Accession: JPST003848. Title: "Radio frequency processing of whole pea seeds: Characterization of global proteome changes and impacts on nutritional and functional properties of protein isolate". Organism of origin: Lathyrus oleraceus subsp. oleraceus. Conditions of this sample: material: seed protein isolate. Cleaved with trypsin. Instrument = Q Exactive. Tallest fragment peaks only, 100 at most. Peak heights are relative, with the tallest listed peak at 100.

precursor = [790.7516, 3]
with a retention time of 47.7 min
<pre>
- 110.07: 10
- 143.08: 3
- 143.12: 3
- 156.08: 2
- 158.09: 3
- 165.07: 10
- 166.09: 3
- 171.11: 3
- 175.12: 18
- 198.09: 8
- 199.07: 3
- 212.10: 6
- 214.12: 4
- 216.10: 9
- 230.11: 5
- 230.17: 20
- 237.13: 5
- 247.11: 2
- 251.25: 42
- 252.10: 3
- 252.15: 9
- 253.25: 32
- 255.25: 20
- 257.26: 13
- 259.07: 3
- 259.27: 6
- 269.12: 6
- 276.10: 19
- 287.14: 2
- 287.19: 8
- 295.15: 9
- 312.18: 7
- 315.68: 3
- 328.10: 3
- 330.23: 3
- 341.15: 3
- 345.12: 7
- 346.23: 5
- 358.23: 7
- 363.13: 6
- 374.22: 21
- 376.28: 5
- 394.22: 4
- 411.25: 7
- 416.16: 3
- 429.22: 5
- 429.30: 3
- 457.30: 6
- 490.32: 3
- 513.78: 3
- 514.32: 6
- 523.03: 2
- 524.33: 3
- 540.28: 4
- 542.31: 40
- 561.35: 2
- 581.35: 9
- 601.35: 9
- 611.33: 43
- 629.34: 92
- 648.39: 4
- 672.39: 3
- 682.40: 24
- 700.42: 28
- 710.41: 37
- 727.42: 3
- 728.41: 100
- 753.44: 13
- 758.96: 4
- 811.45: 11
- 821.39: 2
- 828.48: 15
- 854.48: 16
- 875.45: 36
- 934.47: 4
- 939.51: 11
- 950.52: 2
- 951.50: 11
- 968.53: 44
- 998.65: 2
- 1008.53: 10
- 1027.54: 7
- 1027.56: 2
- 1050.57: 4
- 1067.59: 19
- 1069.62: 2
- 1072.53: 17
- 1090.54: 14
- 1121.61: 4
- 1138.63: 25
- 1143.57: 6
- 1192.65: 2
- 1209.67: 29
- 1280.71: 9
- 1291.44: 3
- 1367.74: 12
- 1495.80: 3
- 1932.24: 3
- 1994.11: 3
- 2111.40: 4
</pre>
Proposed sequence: (+229.16)-GSPASVM(+15.99)QSAAAVNTATGLVHR
Certainty: confident, 99%
Formula: C96[13C]4H169N30[15N]O33S | Mass error: +0.2 ppm | Intensity explained: 76% | Bond coverage: 20 of 21 | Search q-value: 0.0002
Assignments:
175.12 y1
312.18 y2
411.25 y3
524.33 y4
581.35 y5
682.40 y6
753.44 y7
854.48 y8
968.53 y9
1067.59 y10
1138.63 y11
1209.67 y12
1280.71 y13
1367.74 y14
1495.80 y15
287.19 b1
374.22 b2
542.31 b4
629.34 b5
728.41 b6
875.45 b7
1090.54 b9
158.09 y1-NH3
295.15 y2-NH3
394.22 y3-NH3
950.52 y9-H2O
951.50 y9-NH3
1050.57 y10-NH3
1121.61 y11-NH3
1192.65 y12-NH3
611.33 b5-H2O
710.41 b6-H2O
811.45 b7-CH4SO
939.51 b8-CH4SO
1072.53 b9-H2O
1143.57 b10-H2O
346.23 a2
514.32 a4
601.35 a5
700.42 a6
143.08 internal-AA
143.12 internal-AV-CO
171.11 internal-AV
198.09 internal-QS-H2O
212.10 internal-SAA-H2O
214.12 internal-VN
216.10 internal-QS
230.11 internal-SAA
237.13 internal-VH
247.11 internal-VM(+15.99)
269.12 internal-QSA-H2O
276.10 internal-M(+15.99)Q
287.14 internal-QSA
345.12 internal-M(+15.99)QS-H2O
363.13 internal-M(+15.99)QS
110.07 immonium H
230.17 intact tag